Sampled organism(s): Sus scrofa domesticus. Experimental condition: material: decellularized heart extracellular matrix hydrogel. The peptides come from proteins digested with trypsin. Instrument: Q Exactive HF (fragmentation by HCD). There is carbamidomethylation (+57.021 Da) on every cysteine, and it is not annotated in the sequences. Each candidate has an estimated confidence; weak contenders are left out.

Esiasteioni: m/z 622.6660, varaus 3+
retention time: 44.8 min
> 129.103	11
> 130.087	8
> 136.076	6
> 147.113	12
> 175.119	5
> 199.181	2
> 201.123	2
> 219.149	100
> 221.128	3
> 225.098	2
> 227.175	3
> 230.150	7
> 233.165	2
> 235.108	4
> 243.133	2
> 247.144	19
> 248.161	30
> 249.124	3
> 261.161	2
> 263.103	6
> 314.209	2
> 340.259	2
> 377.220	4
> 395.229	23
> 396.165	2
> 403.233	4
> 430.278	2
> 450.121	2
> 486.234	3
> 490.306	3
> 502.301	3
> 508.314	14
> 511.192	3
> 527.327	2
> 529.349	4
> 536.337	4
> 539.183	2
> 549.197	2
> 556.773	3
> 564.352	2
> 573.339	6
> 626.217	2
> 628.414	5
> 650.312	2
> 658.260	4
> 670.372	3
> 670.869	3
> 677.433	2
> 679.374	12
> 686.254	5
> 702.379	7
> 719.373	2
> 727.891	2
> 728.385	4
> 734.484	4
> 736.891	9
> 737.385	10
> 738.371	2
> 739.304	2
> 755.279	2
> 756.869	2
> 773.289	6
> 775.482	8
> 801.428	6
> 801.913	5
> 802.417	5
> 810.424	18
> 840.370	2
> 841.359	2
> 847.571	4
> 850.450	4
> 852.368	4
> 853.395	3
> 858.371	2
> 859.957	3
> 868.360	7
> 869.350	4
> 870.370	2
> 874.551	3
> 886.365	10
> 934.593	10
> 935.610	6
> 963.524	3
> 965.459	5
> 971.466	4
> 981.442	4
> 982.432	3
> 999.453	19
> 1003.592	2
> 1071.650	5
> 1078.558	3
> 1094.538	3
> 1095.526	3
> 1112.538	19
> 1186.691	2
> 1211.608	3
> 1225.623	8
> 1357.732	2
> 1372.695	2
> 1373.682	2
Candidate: FVFDGNDHSLIILFTK
Confidence: high
Other contenders: none
Modifications: none | Calculated mass: 1864.9723 Da | Error: +2.1 ppm | Bonds covered: 13 of 15 | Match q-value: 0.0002
Ion assignments:
- y(1)-H2O, 129.103
- y(1)-NH3, 130.087
- y(1), 147.113
- int. LI-CO, 199.181
- int. SL, 201.123
- a(2), 219.149
- int. FT-CO, 221.128
- int. HS, 225.098
- int. LI, 227.175
- y(2)-H2O, 230.150
- int. LF-CO, 233.165
- int. FD-CO, 235.108
- b(2), 247.144
- y(2), 248.161
- int. FT, 249.124
- int. LF, 261.161
- int. FD, 263.103
- int. SLI, 314.209
- int. LII, 340.259
- y(3)-H2O, 377.220
- y(3), 395.229
- y(4)-H2O, 490.306
- y(4), 508.314
- y(9)-H2O^2+, 527.327
- y(9)^2+, 536.337
- y(12)-H2O^2+, 670.372
- y(12)-NH3^2+, 670.869
- y(12)^2+, 679.374
- y(13)-H2O^2+, 727.891
- y(13)-NH3^2+, 728.385
- y(6), 734.484
- y(13)^2+, 736.891
- y(14)-H2O^2+, 801.428
- y(14)-NH3^2+, 801.913
- y(14)-NH3^2+ isotope, 802.417
- y(14)^2+, 810.424
- y(7), 847.571
- y(15)^2+, 859.957
- y(8), 934.593
- y(9), 1071.650
- y(10), 1186.691
- y(12), 1357.732
Probable co-eluting peptide: APNDFKLHDFNVGGYIEAVLDR, 4+, precursor 623.32. Ions: y(1) 175.119, y(3) 403.233, y(4) 502.301, y(5) 573.339, y(6) 702.379